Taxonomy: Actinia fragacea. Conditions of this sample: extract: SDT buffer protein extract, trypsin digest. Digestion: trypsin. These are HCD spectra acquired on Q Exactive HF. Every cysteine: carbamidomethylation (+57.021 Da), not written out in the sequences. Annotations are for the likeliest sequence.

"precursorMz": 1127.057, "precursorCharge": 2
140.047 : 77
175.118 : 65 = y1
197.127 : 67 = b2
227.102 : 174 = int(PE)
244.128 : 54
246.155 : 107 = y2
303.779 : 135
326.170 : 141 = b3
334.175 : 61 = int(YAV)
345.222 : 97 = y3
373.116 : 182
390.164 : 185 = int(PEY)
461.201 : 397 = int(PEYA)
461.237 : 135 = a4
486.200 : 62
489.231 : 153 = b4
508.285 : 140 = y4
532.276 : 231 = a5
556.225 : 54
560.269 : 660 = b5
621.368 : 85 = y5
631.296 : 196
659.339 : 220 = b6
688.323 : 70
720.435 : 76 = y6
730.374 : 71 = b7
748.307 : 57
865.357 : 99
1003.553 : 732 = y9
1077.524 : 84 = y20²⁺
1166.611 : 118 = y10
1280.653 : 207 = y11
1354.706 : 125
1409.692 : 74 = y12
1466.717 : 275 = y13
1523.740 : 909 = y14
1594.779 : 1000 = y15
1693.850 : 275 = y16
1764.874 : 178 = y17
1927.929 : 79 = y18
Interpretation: VPEYAVAGGENYPGEVLYVAR, almost certain
Formula: C103H153N25O32
Calculated mass: 2252.1113 Da
Backbone bonds with an ion: 18 of 20
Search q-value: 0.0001
From protein: Natterin-4-like (LOC116306141, A0A6P8IY19)
Specificity: one end was not made by the enzyme
Stretches of unproven order: P13-E15